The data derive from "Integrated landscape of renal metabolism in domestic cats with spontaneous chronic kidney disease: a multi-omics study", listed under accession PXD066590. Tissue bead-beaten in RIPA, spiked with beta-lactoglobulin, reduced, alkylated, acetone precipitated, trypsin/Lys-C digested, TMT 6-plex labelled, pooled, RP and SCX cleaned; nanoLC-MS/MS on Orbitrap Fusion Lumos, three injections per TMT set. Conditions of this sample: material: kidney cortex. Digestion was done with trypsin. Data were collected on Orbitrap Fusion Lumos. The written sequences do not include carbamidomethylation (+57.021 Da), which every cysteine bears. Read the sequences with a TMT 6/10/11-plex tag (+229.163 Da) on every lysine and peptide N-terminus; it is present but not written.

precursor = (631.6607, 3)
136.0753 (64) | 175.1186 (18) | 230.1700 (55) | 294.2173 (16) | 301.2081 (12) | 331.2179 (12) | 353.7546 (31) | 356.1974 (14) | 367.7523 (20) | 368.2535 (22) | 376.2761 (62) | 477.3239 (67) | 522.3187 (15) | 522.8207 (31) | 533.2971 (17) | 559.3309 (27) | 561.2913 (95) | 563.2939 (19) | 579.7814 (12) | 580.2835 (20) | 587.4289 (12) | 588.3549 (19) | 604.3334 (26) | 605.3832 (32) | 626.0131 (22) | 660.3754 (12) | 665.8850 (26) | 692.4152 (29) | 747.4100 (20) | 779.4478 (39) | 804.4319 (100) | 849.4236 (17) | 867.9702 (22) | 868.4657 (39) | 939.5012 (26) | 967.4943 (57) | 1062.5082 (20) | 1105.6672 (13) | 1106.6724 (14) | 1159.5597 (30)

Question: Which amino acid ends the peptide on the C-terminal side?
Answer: The residue is lysine (K).

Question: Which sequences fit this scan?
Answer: TLDTSGYM(ox)SSQTK - 0.99

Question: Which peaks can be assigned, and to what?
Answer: 136.0753 imm. Y; 230.1700 intact tag; 331.2179 b1; 376.2761 y1; 477.3239 y2; 559.3309 b3; 588.3549 y3-NH3; 605.3832 y3; 660.3754 b4; 692.4152 y4; 747.4100 b5; 779.4478 y5; 804.4319 b6; 939.5012 a7; 967.4943 b7

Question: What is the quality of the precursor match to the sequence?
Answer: Error in ppm: 0.0 (calculated m/z 631.6607).